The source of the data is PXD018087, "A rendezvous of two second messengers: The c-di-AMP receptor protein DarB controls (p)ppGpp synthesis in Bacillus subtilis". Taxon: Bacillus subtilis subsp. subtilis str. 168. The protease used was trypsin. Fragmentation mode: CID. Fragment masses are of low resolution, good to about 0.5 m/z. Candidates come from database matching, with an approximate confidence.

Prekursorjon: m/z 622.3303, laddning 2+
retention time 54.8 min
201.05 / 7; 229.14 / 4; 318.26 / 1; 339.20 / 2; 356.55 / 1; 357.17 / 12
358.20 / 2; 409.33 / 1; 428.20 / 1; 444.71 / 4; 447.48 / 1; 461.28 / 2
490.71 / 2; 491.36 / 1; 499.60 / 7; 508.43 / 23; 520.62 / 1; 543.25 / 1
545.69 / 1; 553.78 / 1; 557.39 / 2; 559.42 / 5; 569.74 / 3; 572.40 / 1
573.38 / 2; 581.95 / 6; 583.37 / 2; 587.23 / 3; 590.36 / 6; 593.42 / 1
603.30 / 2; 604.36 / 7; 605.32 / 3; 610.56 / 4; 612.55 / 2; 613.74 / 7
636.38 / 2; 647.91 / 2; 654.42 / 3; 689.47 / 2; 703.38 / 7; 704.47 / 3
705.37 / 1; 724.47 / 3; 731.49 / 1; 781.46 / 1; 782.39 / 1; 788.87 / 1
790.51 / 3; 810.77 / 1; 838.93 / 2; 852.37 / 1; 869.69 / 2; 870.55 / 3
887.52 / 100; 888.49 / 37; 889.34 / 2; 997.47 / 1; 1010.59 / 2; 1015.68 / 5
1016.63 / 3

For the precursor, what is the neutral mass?
1242.646 Da, i.e. (m/z − 1.00728) × 2.

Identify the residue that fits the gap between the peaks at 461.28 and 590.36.
They sit 129.08 apart, and that matches glutamate (E) (residue mass 129.04).

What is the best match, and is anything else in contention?
#1 DLQPTVENLSK [99%]

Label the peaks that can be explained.
461.28 is y4, 590.36 is y5, 790.51 is y7, 887.52 is y8, 1015.68 is y9, 508.43 is y9 2+, 229.14 is b2, 357.17 is b3, 654.42 is b6, 870.55 is y8-NH3, 358.20 is b3 isotope, 888.49 is y8 isotope, 1016.63 is y9 isotope

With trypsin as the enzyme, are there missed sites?
The peptide contains none.

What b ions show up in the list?
b2, b3 and b6.

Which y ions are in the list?
y4, y5, y7, y8 and y9.